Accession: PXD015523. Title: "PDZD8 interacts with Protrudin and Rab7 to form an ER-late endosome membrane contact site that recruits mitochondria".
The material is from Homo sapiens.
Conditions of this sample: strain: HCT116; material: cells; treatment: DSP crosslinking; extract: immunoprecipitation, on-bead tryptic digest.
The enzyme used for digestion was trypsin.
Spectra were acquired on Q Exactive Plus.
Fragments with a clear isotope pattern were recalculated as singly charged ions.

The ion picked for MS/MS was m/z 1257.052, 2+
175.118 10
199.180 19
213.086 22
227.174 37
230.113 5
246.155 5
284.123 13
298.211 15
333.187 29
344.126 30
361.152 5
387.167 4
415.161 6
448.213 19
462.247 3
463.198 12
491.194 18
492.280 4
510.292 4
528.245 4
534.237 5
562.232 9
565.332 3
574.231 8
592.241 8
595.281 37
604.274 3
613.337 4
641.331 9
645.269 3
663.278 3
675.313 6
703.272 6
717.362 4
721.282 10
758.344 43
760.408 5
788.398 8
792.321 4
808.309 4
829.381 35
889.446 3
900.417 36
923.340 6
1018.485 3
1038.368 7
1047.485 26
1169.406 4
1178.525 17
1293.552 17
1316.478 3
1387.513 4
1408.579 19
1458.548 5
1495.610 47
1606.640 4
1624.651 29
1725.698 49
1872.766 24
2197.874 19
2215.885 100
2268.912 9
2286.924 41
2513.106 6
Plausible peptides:
  LLAPDMFTESDDMFAAYFDSAR | almost certain
PTMs: none | Calculated monoisotopic mass: 2512.0927 Da | Share of listed intensity explained: 88% | Bond coverage: 19 of 21 | Protein: Serine/threonine-protein kinase PRP4 homolog (PRP4K, Q13523) | Precursor neutral mass: 2512.089 Da | Order not shown by the fragments: P4-D5
Interpreted peaks: 175.118: y1; 199.180: a2; 213.086: internal-PD; 227.174: b2; 246.155: y2; 284.123: internal-APD; 298.211: b3; 333.187: y3; 344.126: internal-PDM; 415.161: internal-APDM; 448.213: y4; 491.194: internal-PDMF; 492.280: b5-H2O; 510.292: b5; 592.241: internal-PDMFT; 595.281: y5; 613.337: a6; 641.331: b6; 721.282: internal-PDMFTE; 758.344: y6; 760.408: a7; 788.398: b7; 829.381: y7; 889.446: b8; 900.417: y8; 1018.485: b9; 1047.485: y9; 1178.525: y10; 1293.552: y11; 1408.579: y12; 1495.610: y13; 1606.640: y14-H2O; 1624.651: y14; 1725.698: y15; 1872.766: y16; 2197.874: y19-H2O; 2215.885: y19; 2268.912: y20-H2O; 2286.924: y20; 2513.106: prec